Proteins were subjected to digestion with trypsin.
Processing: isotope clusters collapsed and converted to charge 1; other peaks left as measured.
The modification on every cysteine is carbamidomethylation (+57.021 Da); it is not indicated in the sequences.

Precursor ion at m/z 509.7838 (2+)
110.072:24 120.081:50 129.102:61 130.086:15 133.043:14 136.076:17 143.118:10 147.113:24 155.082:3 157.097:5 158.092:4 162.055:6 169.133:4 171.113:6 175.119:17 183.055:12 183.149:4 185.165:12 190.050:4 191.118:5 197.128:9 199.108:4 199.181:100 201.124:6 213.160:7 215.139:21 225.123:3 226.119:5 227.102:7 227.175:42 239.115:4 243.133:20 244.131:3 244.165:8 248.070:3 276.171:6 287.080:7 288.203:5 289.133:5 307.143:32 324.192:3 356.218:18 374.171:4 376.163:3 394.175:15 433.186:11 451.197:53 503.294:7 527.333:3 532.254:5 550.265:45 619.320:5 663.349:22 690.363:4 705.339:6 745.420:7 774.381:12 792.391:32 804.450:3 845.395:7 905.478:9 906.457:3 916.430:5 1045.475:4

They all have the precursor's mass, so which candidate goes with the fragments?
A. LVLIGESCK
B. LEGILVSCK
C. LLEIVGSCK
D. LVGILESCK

C, namely LLEIVGSCK. Count the b and y ions that match: 5 for A, 5 for B, 10 for C and 5 for D.

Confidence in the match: almost certain
Ion assignments:
y1-18: 129.10
y1-17: 130.09
C(cam) immonium: 133.04
y1: 147.11
int(VG): 157.10
int(IV-28): 185.17
a2: 199.18
int(IV): 213.16
int(LE-28): 215.14
int(LE-18): 225.12
int(VGS-18): 226.12
b2: 227.18
int(LE): 243.13
int(VGS): 244.13
int(SC): 248.07
y2-18: 289.13
y2: 307.14
b3: 356.22
y3-18: 376.16
y3: 394.18
y4-18: 433.19
y4: 451.20
y5-18: 532.25
y5: 550.27
y6: 663.35
y7-18: 774.38
y7: 792.39
y8: 905.48